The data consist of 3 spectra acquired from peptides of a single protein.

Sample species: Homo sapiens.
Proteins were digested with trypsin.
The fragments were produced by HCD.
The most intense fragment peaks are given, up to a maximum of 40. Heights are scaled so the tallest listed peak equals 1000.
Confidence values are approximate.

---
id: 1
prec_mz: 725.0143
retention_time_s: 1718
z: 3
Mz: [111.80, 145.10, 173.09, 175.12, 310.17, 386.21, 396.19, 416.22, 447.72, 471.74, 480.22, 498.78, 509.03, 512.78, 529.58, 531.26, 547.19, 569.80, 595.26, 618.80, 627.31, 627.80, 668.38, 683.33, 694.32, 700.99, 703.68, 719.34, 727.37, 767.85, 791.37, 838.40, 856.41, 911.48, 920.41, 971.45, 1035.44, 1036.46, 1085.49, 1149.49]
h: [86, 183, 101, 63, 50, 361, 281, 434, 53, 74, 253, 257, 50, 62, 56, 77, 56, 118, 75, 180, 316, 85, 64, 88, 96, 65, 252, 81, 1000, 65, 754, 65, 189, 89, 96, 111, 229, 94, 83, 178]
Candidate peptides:
1) TAGRPGKENINDEPVDM(+15.99)SAR | 0.99
Fragment assignments: 175.12 -> y1; 480.22 -> y4; 595.26 -> y5; 694.32 -> y6; 791.37 -> y7; 396.19 -> y7++; 920.41 -> y8; 1035.44 -> y9; 1149.49 -> y10; 173.09 -> b2; 386.21 -> b4; 668.38 -> b7; 911.48 -> b9; 512.78 -> b10++; 569.80 -> b11++; 627.31 -> b12++; 416.22 -> y4-CH4SO; 531.26 -> y5-CH4SO; 727.37 -> y7-CH4SO; 856.41 -> y8-CH4SO; 971.45 -> y9-CH4SO; 1085.49 -> y10-CH4SO; 447.72 -> b9-NH3++; 618.80 -> b12-NH3++; 683.33 -> b13-NH3++; 838.40 -> b16-H2O++; 145.10 -> a2; 703.68 -> p-CH4SO+++; 719.34 -> p-NH3+++

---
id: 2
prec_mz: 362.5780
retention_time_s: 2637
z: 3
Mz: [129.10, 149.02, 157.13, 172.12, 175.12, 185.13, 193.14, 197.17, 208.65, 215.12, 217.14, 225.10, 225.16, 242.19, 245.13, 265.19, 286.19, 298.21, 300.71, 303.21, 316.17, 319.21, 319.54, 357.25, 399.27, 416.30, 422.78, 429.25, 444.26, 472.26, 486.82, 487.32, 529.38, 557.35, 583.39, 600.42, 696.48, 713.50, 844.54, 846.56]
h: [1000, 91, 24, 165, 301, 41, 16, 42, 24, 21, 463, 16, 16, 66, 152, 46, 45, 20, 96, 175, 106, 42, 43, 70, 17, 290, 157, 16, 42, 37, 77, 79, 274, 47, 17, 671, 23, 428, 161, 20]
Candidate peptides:
1) LKMLALLKR | 0.99
Fragment assignments: 175.12 -> y1; 303.21 -> y2; 416.30 -> y3; 208.65 -> y3++; 529.38 -> y4; 265.19 -> y4++; 600.42 -> y5; 300.71 -> y5++; 713.50 -> y6; 357.25 -> y6++; 844.54 -> y7; 422.78 -> y7++; 486.82 -> y8++; 242.19 -> b2; 557.35 -> b5; 286.19 -> y2-NH3; 399.27 -> y3-NH3; 583.39 -> y5-NH3; 696.48 -> y6-NH3; 225.16 -> b2-NH3; 157.13 -> int LA-CO; 185.13 -> int LA; 217.14 -> int ML-CO; 245.13 -> int ML; 298.21 -> int LAL; 316.17 -> int MLA; 429.25 -> int MLAL; 444.26 -> int KMLA; 487.32 -> y8++ M+1

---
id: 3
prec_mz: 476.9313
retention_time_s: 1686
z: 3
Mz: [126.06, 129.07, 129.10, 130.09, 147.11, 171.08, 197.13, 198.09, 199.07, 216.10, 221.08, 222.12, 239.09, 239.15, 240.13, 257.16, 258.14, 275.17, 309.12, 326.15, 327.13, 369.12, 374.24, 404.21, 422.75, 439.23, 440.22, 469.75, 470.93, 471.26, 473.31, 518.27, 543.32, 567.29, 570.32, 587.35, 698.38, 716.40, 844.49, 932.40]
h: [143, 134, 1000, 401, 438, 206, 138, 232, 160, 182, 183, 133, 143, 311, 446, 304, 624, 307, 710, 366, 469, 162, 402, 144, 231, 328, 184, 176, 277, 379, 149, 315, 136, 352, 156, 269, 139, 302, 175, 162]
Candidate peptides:
1) QSQLQKENVVQK | 0.99
Fragment assignments: 147.11 -> y1; 275.17 -> y2; 374.24 -> y3; 473.31 -> y4; 587.35 -> y5; 716.40 -> y6; 844.49 -> y7; 422.75 -> y7++; 543.32 -> y9++; 216.10 -> b2; 129.10 -> y1-H2O; 130.09 -> y1-NH3; 257.16 -> y2-H2O; 258.14 -> y2-NH3; 570.32 -> y5-NH3; 698.38 -> y6-H2O; 198.09 -> b2-H2O; 199.07 -> b2-NH3; 326.15 -> b3-H2O; 327.13 -> b3-NH3; 439.23 -> b4-H2O; 567.29 -> b5-H2O; 470.93 -> p-H2O+++; 471.26 -> p-H2O+++ M+1

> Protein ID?
Transcriptional repressor p66-beta (GATAD2B, Q8WXI9).

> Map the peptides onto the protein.
LKMLALLKR (43-51), TAGRPGKENINDEPVDMSAR (91-110), QSQLQKENVVQK (188-199).

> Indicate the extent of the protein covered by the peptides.
The coverage comes to 41 of 593 residues, or 7%.